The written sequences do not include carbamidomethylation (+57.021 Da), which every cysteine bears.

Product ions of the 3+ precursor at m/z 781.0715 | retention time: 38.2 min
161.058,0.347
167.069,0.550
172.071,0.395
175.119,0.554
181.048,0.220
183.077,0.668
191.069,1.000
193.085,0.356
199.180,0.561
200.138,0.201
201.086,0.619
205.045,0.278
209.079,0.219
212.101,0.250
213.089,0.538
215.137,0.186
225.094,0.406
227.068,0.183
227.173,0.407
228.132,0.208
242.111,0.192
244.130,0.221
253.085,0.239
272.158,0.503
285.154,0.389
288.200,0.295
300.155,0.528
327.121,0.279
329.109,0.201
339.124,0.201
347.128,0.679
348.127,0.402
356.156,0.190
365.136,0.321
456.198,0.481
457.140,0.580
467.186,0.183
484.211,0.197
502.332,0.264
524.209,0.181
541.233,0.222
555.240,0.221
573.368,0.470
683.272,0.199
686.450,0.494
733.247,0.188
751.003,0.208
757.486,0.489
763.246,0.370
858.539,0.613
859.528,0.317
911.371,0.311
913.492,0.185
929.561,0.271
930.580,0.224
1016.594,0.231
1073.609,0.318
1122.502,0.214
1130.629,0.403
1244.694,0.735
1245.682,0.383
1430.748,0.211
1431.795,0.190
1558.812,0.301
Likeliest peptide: [+42.0106]-SAVGPGSNAGASVNGGSATAIATLLR, good, 90%
Formula: C97H165N31O36
Theoretical neutral mass: 2340.2034 Da
Precursor mass error: -4.6 ppm
Explained intensity: 39%
Cleavages seen: 14 of 25
Protein match: Translocation protein SEC62 (SEC62, P21825)
Precursor neutral mass: 2340.193 Da
Order not shown by the fragments: S1-A2, G4-V13, T23-L24
Labelled peaks: y(1) 175.119, b(2)-18 183.077, b(2) 201.086, internal-GPG 212.101, internal-AVG 228.132, internal-PGS 242.111, internal-ATA 244.130, a(3) 272.158, y(2) 288.200, b(3) 300.155, internal-PGSN 356.156, internal-PGSNAG 484.211, y(4) 502.332, y(5) 573.368, y(6) 686.450, y(7) 757.486, y(8) 858.539, y(9) 929.561, y(10) 1016.594, y(11) 1073.609, y(12) 1130.629, y(13) 1244.694

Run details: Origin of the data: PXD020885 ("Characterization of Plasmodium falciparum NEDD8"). The sample material stems from Saccharomyces cerevisiae. Conditions of this sample: strain: BY4741; material: anti-HA immunoprecipitate of cell lysate; genotype: rub1 deletion expressing HA-tagged P. falciparum NEDD8; treatment: anti-HA immunoprecipitation; medium: YPD; extract: in-gel tryptic digest. The protein sample was treated with trypsin for digestion. MS2 spectra: HCD, acquired on Q Exactive HF.